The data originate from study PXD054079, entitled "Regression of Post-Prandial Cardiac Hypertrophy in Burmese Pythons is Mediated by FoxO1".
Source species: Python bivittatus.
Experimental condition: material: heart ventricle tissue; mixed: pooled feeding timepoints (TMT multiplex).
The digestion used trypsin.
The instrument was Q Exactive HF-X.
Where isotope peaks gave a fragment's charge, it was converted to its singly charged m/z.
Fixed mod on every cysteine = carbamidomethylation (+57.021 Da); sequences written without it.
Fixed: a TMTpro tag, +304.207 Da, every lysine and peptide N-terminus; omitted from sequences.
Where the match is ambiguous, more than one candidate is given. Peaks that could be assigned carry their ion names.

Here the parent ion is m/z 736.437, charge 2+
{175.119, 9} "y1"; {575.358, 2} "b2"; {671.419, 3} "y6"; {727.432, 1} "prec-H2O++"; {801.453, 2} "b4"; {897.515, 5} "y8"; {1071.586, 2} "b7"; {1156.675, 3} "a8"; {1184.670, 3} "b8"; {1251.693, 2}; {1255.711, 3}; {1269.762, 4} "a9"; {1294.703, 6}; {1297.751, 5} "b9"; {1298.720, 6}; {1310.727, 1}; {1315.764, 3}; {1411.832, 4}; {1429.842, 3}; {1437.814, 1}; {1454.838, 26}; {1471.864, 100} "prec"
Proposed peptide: NRPEVGNLLR, probability 99%
Modified residues: only the fixed ones
Chemical formula: C57[13C]7H111N19[15N]2O18
Monoisotopic mass: 1470.8592 Da
Explained intensity: 72%
Bond coverage: 5 of 9
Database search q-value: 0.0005
Source protein: Synembryn (RIC8A, A0A9F5MRS4)
Precursor neutral mass: 1470.859 Da
Residues the ladder does not order: N1-R2, P3-E4, V5-N7